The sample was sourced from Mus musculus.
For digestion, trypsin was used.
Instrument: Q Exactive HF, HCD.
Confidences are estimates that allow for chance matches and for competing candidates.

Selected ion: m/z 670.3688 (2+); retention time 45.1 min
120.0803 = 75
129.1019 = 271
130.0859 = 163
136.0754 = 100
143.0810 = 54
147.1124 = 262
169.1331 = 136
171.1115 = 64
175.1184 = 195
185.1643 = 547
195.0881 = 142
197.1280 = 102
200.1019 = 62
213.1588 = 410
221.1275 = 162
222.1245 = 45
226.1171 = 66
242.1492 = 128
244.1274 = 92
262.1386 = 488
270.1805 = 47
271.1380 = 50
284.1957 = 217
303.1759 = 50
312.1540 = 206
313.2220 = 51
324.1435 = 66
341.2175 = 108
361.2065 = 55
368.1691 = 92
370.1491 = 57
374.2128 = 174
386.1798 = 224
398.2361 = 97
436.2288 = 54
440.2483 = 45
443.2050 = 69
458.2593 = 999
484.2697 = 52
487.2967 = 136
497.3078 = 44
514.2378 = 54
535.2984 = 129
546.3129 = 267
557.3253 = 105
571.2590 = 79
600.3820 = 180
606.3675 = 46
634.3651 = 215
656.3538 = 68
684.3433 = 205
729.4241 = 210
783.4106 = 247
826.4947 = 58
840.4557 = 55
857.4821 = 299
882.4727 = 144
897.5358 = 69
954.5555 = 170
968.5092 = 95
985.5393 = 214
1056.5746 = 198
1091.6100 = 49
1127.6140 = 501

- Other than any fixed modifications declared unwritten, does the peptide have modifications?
  No, none to report.

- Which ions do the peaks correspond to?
  120.0803 (imm. F), 129.1019 (y_1-H2O), 130.0859 (y_1-NH3), 147.1124 (y_1), 169.1331 (internal VP-CO), 171.1115 (internal GL), 195.0881 (internal HG), 197.1280 (internal VP), 221.1275 (a_2), 242.1492 (internal AGL), 244.1274 (y_2-H2O), 262.1386 (y_2), 270.1805 (internal GLV), 312.1540 (internal PVD), 341.2175 (internal AGLV), 361.2065 (y_3), 368.1691 (b_3-H2O), 386.1798 (b_3), 440.2483 (y_4-H2O), 443.2050 (b_4), 458.2593 (y_4), 514.2378 (b_5), 546.3129 (y_11 2+), 557.3253 (y_5), 571.2590 (b_6), 684.3433 (b_7), 783.4106 (b_8), 826.4947 (y_8), 882.4727 (b_9), 897.5358 (y_9), 954.5555 (y_10), 1091.6100 (y_11)

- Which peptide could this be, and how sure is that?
  1. TFHGAGLVVPVDK 99%
Probable co-eluting peptide: IVAAQQELLAQR, 2+, precursor 670.39. Ions: 175.1184 (y_1), 213.1588 (b_2), 284.1957 (b_3), 303.1759 (y_2), 374.2128 (y_3), 487.2967 (y_4), 600.3820 (y_5), 729.4241 (y_6), 857.4821 (y_7), 985.5393 (y_8), 1056.5746 (y_9), 1127.6140 (y_10)